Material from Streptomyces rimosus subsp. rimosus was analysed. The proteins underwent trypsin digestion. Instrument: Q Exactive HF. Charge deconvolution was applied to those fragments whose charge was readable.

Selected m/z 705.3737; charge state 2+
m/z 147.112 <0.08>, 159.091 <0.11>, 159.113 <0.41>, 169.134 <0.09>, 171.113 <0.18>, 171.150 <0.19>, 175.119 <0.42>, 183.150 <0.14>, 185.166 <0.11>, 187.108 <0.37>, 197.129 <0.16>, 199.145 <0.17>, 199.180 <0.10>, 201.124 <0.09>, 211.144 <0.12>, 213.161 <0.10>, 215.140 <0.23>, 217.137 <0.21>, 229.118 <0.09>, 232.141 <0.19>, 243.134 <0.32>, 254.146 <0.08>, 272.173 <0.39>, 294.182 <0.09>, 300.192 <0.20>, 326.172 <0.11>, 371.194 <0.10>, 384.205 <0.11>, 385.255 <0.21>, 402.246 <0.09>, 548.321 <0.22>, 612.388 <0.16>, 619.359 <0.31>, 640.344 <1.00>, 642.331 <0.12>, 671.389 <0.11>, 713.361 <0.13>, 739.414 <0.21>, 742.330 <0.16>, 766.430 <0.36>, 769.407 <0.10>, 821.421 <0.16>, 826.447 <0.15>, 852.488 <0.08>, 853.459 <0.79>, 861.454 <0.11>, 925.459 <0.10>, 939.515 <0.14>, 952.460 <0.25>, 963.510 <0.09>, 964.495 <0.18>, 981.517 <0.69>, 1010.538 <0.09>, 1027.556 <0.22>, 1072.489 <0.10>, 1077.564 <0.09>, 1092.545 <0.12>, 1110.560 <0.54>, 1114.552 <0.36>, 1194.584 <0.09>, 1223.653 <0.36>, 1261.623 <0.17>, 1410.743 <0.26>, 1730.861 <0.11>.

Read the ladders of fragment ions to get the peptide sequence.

The precursor sits at m/z 705.3737 with charge 2+, so the neutral mass is 1408.733 Da.

Here is the y series, read from the C-terminus and starting from water plus a proton (19.018):
y1 175.119: +156.101 = R
y2 272.173: +97.054 = P
y3 385.255: +113.082 = L/I
y4 548.321: +163.066 = Y
y5 619.359: +71.038 = A
y6 766.430: +147.071 = F
y7 853.459: +87.029 = S
y8 981.517: +128.058 = Q
y9 1110.560: +129.043 = E
y10 1223.653: +113.093 = L/I
Beyond the last y ion, up to the whole peptide (MH+): 186.09 = maybe W, or S + V; order not shown

b ladder from the N-terminus, baseline proton = 1.007:
b2 187.108: +186.101 = maybe S + V; order not shown
b3 300.192: +113.084 = L/I

Together the steps give [186.101 Da]LEQSFAYLPR, with each open stretch written as its mass. I and L are not distinguished.

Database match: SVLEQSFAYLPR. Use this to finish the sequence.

186.101 = SV (calculated 186.100)
Total: 1408.735 Da calculated, 1408.733 Da from the precursor.

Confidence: 0.99
Matched peaks: a2 = 159.11; y1 = 175.12; int LP-CO = 183.15; int VL-CO = 185.17; b2 = 187.11; int LP = 211.14; int VL = 213.16; int LE-CO = 215.14; int LE = 243.13; y2 = 272.17; b3 = 300.19; int LEQ = 371.19; y3 = 385.26; y4 = 548.32; y5 = 619.36; y6 = 766.43; y7 = 853.46; y8-H2O = 963.51; y8-NH3 = 964.50; y8 = 981.52; y9-H2O = 1092.55; y9 = 1110.56; y10 = 1223.65